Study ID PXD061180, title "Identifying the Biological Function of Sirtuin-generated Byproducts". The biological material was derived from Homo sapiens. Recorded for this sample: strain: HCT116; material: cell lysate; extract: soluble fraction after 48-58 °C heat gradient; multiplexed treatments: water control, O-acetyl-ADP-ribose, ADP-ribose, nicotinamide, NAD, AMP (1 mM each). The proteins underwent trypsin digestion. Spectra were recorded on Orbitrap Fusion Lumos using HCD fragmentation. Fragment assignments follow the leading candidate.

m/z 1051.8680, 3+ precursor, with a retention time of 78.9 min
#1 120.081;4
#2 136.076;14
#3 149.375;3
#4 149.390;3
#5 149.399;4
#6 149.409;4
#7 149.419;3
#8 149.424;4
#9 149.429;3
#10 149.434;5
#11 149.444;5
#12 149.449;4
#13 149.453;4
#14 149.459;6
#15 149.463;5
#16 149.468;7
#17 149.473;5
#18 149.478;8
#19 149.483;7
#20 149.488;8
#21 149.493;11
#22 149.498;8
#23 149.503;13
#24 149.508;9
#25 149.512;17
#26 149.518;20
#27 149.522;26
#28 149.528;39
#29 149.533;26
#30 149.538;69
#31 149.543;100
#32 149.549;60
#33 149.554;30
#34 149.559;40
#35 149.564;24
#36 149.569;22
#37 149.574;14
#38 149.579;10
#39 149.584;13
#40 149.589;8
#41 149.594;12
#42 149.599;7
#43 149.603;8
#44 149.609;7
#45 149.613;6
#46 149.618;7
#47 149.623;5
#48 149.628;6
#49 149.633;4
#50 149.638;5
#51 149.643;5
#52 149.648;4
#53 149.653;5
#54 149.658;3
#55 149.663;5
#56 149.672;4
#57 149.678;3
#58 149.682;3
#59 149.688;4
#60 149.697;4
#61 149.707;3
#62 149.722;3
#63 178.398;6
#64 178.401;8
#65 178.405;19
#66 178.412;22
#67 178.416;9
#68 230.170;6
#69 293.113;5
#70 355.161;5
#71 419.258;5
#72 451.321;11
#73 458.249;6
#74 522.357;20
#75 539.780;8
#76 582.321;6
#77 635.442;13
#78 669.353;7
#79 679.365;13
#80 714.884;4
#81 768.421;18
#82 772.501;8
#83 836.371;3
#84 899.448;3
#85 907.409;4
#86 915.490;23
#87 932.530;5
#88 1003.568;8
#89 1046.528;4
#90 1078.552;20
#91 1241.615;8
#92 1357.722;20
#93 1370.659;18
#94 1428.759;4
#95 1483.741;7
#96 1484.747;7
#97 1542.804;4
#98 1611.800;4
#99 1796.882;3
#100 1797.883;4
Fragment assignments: 451.321 is y1 | 522.357 is y2 | 635.442 is y3 | 772.501 is y4 | 932.530 is y5 | 1003.568 is y6 | 1357.722 is y9 | 679.365 is y9++ | 1428.759 is y10 | 714.884 is y10++ | 1542.804 is y11 | 419.258 is b1 | 582.321 is b2 | 669.353 is b3 | 768.421 is b4 | 915.490 is b5 | 1078.552 is b6 | 1241.615 is b7 | 1370.659 is b8 | 1483.741 is b9 | 1611.800 is b10 | 1796.882 is b12 | 355.161 is int. PEQ | 120.081 is immonium F | 136.076 is immonium Y | 1484.747 is b9 isotope | 1797.883 is b12 isotope
Call: (tmtpro)-NYSVFYYEIQNAPEQAC(cam)HLAK(tmtpro)
Match confidence: 0.99
Formula: C131[13C]14H215N31[15N]4O41S
Mass error: -2.1 ppm
Intensity explained: 23%
Peptide ends: one end was not made by the enzyme
Order taken from the database: P13-Q15